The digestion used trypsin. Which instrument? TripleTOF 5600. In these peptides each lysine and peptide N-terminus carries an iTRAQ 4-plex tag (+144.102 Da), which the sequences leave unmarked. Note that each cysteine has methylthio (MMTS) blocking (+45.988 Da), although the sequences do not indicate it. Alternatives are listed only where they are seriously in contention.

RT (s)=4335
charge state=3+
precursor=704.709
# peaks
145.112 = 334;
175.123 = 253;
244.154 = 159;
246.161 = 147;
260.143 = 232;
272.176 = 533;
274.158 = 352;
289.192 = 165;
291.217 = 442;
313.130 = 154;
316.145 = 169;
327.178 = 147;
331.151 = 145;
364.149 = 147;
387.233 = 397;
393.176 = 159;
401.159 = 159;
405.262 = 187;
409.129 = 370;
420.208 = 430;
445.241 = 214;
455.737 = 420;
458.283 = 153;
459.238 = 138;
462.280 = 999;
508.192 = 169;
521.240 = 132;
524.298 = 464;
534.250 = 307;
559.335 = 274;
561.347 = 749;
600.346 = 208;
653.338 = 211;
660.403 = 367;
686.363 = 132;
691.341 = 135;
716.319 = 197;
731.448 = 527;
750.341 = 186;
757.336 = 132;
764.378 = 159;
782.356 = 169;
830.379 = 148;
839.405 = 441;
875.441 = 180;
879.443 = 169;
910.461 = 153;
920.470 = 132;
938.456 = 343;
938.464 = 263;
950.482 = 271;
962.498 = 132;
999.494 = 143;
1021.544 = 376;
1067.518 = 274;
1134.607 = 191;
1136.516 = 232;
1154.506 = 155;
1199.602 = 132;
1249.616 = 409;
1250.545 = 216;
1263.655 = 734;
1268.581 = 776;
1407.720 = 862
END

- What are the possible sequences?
  * ELHEEGVESNLAVVGNK [very strong]

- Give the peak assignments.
  291.217 = y1 | 405.262 = y2 | 462.280 = y3 | 561.347 = y4 | 660.403 = y5 | 731.448 = y6 | 387.233 = b2 | 524.298 = b3 | 653.338 = b4 | 327.178 = b4++ | 839.405 = b6 | 420.208 = b6++ | 938.464 = b7 | 1067.518 = b8 | 534.250 = b8++ | 1268.581 = b10 | 691.341 = b11++ | 764.378 = b5-H2O | 920.470 = b7-H2O | 1136.516 = b9-H2O | 246.161 = a1

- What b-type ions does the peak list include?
  b2, b3, b4, b6, b7, b8, b10 and b11.

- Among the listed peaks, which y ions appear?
  y1, y2, y3, y4, y5 and y6.

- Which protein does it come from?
  ATP synthase gamma chain (atpG, B5ER43), residues 105 to 121.